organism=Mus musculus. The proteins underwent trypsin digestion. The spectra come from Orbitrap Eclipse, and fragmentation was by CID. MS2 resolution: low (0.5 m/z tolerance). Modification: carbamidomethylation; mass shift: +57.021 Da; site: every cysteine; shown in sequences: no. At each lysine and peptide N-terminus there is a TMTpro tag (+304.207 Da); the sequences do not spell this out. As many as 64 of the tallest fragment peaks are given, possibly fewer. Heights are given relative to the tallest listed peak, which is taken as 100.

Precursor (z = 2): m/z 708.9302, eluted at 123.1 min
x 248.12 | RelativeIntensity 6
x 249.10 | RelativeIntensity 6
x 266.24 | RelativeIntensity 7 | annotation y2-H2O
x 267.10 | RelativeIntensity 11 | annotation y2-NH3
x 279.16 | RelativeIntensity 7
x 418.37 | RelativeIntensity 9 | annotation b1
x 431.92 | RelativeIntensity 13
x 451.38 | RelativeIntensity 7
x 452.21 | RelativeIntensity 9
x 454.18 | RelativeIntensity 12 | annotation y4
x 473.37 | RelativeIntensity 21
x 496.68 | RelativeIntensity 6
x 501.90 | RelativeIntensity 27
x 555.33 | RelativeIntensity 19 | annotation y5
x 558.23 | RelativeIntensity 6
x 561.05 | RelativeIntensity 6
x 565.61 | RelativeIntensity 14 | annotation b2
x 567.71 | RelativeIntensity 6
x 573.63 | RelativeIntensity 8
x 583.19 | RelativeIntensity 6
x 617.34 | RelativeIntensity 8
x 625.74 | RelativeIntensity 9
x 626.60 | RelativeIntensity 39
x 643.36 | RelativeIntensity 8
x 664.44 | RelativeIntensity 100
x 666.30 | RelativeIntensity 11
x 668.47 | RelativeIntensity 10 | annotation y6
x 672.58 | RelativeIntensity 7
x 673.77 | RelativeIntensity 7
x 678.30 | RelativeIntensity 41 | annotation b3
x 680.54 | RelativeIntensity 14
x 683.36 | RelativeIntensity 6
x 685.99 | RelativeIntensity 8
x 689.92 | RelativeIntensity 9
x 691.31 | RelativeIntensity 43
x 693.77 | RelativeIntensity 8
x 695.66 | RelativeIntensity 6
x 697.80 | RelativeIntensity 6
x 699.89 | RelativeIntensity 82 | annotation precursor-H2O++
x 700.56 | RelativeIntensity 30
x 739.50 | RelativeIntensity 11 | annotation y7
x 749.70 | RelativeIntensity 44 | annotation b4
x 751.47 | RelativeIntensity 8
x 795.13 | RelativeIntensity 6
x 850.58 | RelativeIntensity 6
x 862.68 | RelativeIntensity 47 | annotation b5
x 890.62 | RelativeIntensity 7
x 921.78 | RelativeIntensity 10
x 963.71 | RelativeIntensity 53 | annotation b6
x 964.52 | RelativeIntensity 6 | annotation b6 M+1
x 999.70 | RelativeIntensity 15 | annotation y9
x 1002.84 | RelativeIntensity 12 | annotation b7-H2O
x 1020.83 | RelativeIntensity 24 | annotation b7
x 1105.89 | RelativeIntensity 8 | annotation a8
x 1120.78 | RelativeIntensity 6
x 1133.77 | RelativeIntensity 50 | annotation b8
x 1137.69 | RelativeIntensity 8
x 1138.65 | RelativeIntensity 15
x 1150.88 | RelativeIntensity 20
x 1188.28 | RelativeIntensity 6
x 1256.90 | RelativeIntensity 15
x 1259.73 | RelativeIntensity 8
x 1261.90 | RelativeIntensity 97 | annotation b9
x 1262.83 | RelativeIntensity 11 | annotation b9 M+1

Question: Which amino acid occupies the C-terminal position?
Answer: Histidine [H].

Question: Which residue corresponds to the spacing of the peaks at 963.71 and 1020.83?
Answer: Gap: 57.12 | Match: glycine (G) | Residue mass: 57.02

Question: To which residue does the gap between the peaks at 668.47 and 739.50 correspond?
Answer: Gap of 71.03 observed, consistent with residue mass 71.04 for alanine (A).

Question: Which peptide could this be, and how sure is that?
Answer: LFIALTGLQH
P(correct): 99%

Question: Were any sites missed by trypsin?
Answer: Missed sites: 0.

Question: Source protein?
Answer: Complex I assembly factor ACAD9, mitochondrial (Acad9, Q8JZN5), residues 438 to 447.

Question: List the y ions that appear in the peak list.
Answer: y4, y5, y6, y7 and y9.

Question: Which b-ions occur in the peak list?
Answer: b1, b2, b3, b4, b5, b6, b7, b8 and b9.